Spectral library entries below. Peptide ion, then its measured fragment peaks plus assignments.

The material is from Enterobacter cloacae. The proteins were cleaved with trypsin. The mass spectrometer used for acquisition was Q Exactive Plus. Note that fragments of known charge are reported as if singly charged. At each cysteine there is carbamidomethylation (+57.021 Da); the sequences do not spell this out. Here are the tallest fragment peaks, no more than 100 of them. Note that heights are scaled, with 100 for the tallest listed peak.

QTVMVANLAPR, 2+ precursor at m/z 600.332
83.061	4	?
84.045	14	immonium Q-NH3
84.082	14	?
86.097	50	immonium L/I
87.056	3	immonium N
101.071	16	a1
102.055	7	?
104.053	12	immonium M
110.072	19	?
112.087	2	immonium R-NH3
115.087	3	?
120.081	13	?
127.087	6	?
129.066	3	?
129.103	21	?
130.087	4	?
136.076	26	?
140.071	6	?
141.067	3	?
143.118	3	internal-VA-CO
147.113	10	?
157.097	2	?
157.134	5	internal-LA-CO
158.093	4	y1-NH3
169.134	3	?
171.113	2	internal-VA
173.129	5	internal-TV-CO
175.119	16	y1
181.097	5	?
183.150	4	?
184.108	15	?
185.092	15	?
185.129	3	internal-LA
185.165	2	?
186.089	3	internal-AN
187.145	15	?
194.093	10	?
195.077	2	?
197.129	4	?
199.181	2	?
200.139	2	internal-NL-CO
201.124	21	internal-TV
202.118	9	a2
203.122	10	?
211.145	4	?
212.103	30	b2-H2O
213.087	7	b2-NH3
215.104	3	?
215.140	5	?
217.083	2	?
228.135	4	internal-NL
229.118	18	?
230.114	15	b2
240.135	3	?
243.134	4	?
255.147	9	y2-NH3
258.146	5	?
272.172	22	y2
275.172	13	?
284.159	6	?
294.145	15	?
308.126	7	?
311.172	15	b3-H2O
312.154	18	b3-NH3
329.182	12	b3
341.147	6	?
343.209	15	y3
367.198	24	?
390.200	7	?
414.222	2	?
442.211	12	b4-H2O
443.196	13	b4-NH3
454.232	3	?
456.292	5	y4
469.241	2	?
470.221	2	?
472.240	5	?
474.264	2	?
487.251	21	?
498.237	2	?
541.281	3	b5-H2O
542.267	5	b5-NH3
570.340	24	y5
578.805	3	?
582.325	13	?
592.312	3	?
613.308	2	b6-NH3
641.374	100	y6
658.385	4	?
704.377	4	?
729.426	6	?
740.443	63	y7
832.479	3	?
858.455	9	?
871.482	87	y8
962.468	5	?
970.551	70	y9
1071.598	11	y10
1164.633	10	?
1181.648	59	?
Est. probability: 99%

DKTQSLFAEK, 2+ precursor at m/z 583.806
84.045	6	immonium E-H2O
84.082	32	immonium K-NH3
86.097	33	immonium L/I
88.040	2	a1
101.072	4	immonium Q
101.108	2	immonium K
102.056	11	immonium E
104.053	3	?
110.072	15	?
120.081	18	immonium F
127.087	6	?
129.103	100	y1-H2O
130.087	16	y1-NH3
136.076	14	?
147.113	29	y1
157.098	2	?
173.129	2	internal-SL-CO
175.120	9	?
178.054	12	?
184.109	7	?
185.165	11	?
187.108	2	?
198.124	4	?
199.109	2	?
201.088	2	internal-AE
201.123	4	internal-SL
209.093	20	?
213.087	4	?
213.161	2	?
223.156	4	?
226.119	44	b2-H2O
227.104	6	b2-NH3
229.120	2	?
230.114	5	internal-TQ
240.135	6	?
244.130	29	b2
247.108	16	?
258.146	13	y2-H2O
276.156	11	y2
283.141	9	?
309.156	3	?
311.175	2	?
317.149	2	internal-TQS
327.167	5	b3-H2O
329.183	3	y3-H2O
342.133	2	?
345.177	10	b3
347.193	22	y3
362.137	2	?
382.207	2	?
412.223	4	?
456.216	3	?
459.230	3	?
472.290	23	?
484.784	3	?
494.263	20	y4
530.272	2	?
542.173	2	?
556.292	2	?
559.285	5	?
590.247	6	?
607.348	8	y5
630.323	3	?
639.322	4	?
662.348	4	?
673.356	2	b6
694.378	33	y6
716.359	3	?
736.342	2	?
759.379	3	?
763.397	3	?
764.398	3	?
765.412	6	?
787.414	2	?
804.430	4	y7-H2O
805.418	11	y7-NH3
806.409	3	?
815.432	7	?
820.417	3	b7
822.438	26	y7
835.382	3	?
864.483	4	?
873.458	2	b8-H2O
891.467	2	b8
905.475	14	y8-H2O
916.516	4	?
923.486	78	y8
952.497	2	?
963.481	2	?
1002.493	2	b9-H2O
1020.507	3	b9
1034.560	4	y9-NH3
1037.402	18	?
1044.529	2	?
1051.583	18	y9
1061.536	17	?
1121.484	4	?
1131.568	10	?
1148.600	30	?
1166.623	51	?
Est. probability: 99%

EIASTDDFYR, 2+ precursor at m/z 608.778
84.045	10	immonium E-H2O
84.082	10	?
86.097	52	immonium L/I
87.056	2	?
101.072	6	?
102.056	10	a1
110.072	18	?
112.087	4	immonium R-NH3
113.072	3	?
115.087	3	?
116.071	2	?
120.081	32	immonium F
127.087	6	?
129.066	10	?
129.103	16	?
130.087	4	?
131.082	10	internal-AS-CO
136.076	15	immonium Y
141.066	4	internal-AS-H2O
143.082	3	?
143.118	3	?
147.113	7	?
155.082	2	?
157.134	3	internal-IA-CO
158.093	4	y1-NH3
159.077	9	internal-AS
159.092	10	?
161.093	2	internal-ST-CO
170.118	3	?
171.077	5	internal-ST-H2O
171.113	2	?
173.129	3	?
175.120	26	y1
185.129	2	internal-IA
187.145	2	?
189.088	5	internal-ST
193.097	4	?
197.129	30	?
199.108	2	?
200.140	3	?
201.123	2	?
215.140	100	a2
221.106	2	?
225.124	10	b2-H2O
226.083	3	?
226.120	2	?
227.103	2	?
228.134	3	?
239.096	2	?
243.135	19	b2
248.114	3	?
249.099	8	?
268.166	5	?
296.160	12	b3-H2O
321.156	4	y2-NH3
338.184	6	y2
345.226	5	?
362.184	2	?
365.184	4	?
383.194	3	b4-H2O
388.231	2	?
401.214	2	?
468.228	3	y3-NH3
485.253	32	y3
507.271	2	?
507.759	2	?
580.286	4	?
598.833	4	?
600.280	33	y4
616.347	2	?
637.309	11	?
688.363	3	?
702.417	5	?
708.345	3	?
715.305	33	y5
730.387	8	?
760.395	2	?
765.364	7	?
791.394	3	?
798.341	5	y6-H2O
816.354	41	y6
841.411	2	?
857.427	2	?
859.431	3	?
867.364	23	?
874.430	5	?
885.378	6	y7-H2O
903.385	59	y7
925.442	3	?
938.399	4	?
947.447	2	?
956.407	9	y8-H2O
974.423	98	y8
1180.556	5	?
1195.593	2	?
1197.581	7	?
1216.582	55	?
1233.627	3	?
1422.701	5	?
1582.767	2	?
Est. probability: 99%

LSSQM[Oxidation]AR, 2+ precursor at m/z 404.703
60.046	4	immonium S
70.030	2	?
70.066	5	?
70.521	2	?
70.525	4	?
72.082	13	?
74.061	7	?
84.045	3	immonium Q-NH3
84.082	10	?
86.097	100	immonium L/I
87.057	1	?
88.040	3	?
100.457	1	?
101.072	2	immonium Q
102.056	5	?
105.931	1	?
107.445	1	?
110.072	6	?
112.087	2	immonium R-NH3
115.087	3	?
123.625	1	?
127.995	1	?
129.103	7	?
130.087	3	?
136.076	3	?
139.471	1	?
143.081	1	?
147.077	1	internal-SS-CO
147.114	4	?
149.024	3	?
155.105	5	?
155.118	6	?
157.014	1	?
157.109	1	y1-H2O
166.062	1	?
171.969	1	?
173.129	19	a2
174.439	1	?
175.072	1	internal-SS
175.120	20	y1
201.124	9	b2
223.063	1	?
246.157	4	y2
249.017	4	?
254.967	4	?
272.613	2	?
278.122	3	?
291.032	2	?
292.983	2	?
295.640	2	y5-H2O^2+
299.063	1	?
301.131	4	?
304.646	5	y5^2+
310.006	1	?
310.996	7	?
329.195	1	y3-CH4SO
348.952	2	?
387.160	1	?
388.164	2	?
389.721	2	?
391.685	2	?
393.193	6	y3
395.204	3	?
421.994	1	?
469.193	2	?
521.252	4	y4
544.285	30	y5-CH4SO
553.488	1	?
604.293	2	?
608.193	2	?
608.283	21	y5
613.305	2	?
618.263	1	?
631.318	27	y6-CH4SO
659.294	3	?
677.298	2	?
695.316	26	y6
Est. probability: 99%